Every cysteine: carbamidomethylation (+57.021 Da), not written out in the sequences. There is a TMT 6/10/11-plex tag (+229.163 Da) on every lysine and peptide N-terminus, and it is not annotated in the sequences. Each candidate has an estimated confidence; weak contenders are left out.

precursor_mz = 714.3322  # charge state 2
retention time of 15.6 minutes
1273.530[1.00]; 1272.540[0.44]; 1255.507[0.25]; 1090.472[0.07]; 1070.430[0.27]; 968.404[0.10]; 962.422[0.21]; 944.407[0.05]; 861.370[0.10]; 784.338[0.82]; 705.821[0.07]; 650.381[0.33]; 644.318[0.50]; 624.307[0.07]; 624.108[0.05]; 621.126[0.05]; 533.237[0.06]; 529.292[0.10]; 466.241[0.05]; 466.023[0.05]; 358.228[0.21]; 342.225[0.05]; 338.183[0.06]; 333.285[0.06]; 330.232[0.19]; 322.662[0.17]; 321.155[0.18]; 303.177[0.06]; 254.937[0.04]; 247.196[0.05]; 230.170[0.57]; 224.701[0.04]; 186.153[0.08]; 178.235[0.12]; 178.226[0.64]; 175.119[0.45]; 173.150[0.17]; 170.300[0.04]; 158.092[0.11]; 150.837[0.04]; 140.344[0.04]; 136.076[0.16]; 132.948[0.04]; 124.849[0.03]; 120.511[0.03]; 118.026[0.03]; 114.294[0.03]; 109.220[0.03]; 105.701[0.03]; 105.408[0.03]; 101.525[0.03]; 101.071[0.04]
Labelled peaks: imm. Q at 101.071, imm. Y at 136.076, y1-NH3 at 158.092, y1 at 175.119, intact tag at 230.170, y2-NH3 at 321.155, a1 at 330.232, y2 at 338.183, b1 at 358.228, y3 at 466.241, b3 at 529.292, y5 at 624.307, b4 at 644.318, precursor-NH3++ at 705.821, y6 at 784.338, b6 at 861.370, b7-H2O at 944.407, b7 at 962.422, y9 at 1070.430, b8 at 1090.472
Leading candidate: QGNDCGTQYR
Estimated confidence: 99%
Calculated monoisotopic mass: 1426.6462 Da
Precursor error: +2.5 ppm
Intensity explained: 50%
Source protein: Mitochondrial peptide methionine sulfoxide reductase (Msra, Q923M1)
Taxon: Rattus norvegicus
Stretches of unproven order: G2-N3

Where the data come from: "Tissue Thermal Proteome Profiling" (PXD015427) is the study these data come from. The sample was prepared from Rattus norvegicus. Peptides were generated by digestion with trypsin. Fragment spectra were generated by HCD and measured on Q Exactive.